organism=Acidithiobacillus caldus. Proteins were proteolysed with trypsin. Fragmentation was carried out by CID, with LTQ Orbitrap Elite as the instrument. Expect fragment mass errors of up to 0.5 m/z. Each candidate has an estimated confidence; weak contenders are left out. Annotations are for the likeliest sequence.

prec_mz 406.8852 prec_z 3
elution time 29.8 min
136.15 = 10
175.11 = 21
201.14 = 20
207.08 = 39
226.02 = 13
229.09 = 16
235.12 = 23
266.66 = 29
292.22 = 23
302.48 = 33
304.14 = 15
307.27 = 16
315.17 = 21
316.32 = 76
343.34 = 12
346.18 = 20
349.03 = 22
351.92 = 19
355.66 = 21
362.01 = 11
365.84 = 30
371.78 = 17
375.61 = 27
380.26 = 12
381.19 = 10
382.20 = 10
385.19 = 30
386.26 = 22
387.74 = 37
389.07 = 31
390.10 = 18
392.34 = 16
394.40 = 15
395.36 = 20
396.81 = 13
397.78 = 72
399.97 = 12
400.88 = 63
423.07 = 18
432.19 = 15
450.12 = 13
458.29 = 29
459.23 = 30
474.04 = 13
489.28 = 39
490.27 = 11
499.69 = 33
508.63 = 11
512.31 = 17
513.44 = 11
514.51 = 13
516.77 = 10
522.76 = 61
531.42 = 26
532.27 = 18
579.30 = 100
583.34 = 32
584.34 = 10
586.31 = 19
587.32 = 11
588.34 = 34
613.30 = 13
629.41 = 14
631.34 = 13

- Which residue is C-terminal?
  That is arginine (R).

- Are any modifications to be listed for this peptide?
  The answer is no.

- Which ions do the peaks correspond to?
  y1 +R (175.11); y4 +NTV (489.28); y5 +V (588.34); b5 (631.34); b5++ (316.32); b6++ +V (365.84); b9++ +NTV (522.76); b3-H2O (385.19); prec-H2O+++ (400.88); y4 M+1 (490.27)

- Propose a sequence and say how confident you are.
  HQHEVVNTVR
Probability: 99%

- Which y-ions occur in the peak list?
  y1, y4 and y5.

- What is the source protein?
  Dihydrolipoyl dehydrogenase (BAE27_09100, A0A1E7YM57), residues 96 to 105.

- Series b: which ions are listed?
  b5, b6 and b9.